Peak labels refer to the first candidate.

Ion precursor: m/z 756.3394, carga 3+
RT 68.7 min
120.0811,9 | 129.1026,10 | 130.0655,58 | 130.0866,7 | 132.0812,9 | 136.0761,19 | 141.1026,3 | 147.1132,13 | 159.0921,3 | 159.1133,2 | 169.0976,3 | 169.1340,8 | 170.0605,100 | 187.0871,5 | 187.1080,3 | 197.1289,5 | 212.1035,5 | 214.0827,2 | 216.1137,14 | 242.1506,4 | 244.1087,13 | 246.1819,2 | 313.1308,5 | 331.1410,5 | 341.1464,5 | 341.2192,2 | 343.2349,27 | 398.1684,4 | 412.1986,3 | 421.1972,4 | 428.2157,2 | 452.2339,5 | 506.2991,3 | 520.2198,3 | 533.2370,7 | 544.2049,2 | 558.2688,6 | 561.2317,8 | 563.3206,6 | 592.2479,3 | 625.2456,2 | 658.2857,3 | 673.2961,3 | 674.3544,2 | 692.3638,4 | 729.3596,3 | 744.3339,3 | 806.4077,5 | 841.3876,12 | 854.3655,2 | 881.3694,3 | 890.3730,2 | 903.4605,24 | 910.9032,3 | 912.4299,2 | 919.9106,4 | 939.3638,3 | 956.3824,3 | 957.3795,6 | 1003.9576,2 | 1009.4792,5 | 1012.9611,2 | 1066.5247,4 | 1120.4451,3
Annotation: y1 +K 147.1132 | y2 +V 246.1819 | y3 +P 343.2349 | y4 +Y 506.2991 | y5 +G 563.3206 | y6 +E 692.3638 | y7 +N 806.4077 | y8 +P 903.4605 | y8++ 452.2339 | y9 +Y 1066.5247 | b2 +GW 244.1087 | b3 +S 331.1410 | y1-H2O 129.1026 | y1-NH3 130.0866 | y6-H2O 674.3544 | b3-H2O 313.1308 | b4-H2O 412.1986 | b10-H2O++ 592.2479 | a2 216.1137 | internal-PNE 341.1464 | internal-VLQ 341.2192 | internal-PNEG 398.1684 | internal-PNEGY 561.2317 | internal-PNEGYP 658.2857 | immonium Y 136.0761 | immonium W 159.0921
Best hit: GWSVLQADKYYPNEGYPVK and an iron(III) ion in place of three protons (+52.911 Da), position not fixed by the fragments
Certainty: 90%
Measured neutral mass: 2265.996 Da

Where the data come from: Digestion of the proteins employed trypsin. How were the spectra acquired? On Orbitrap Fusion Lumos, using HCD.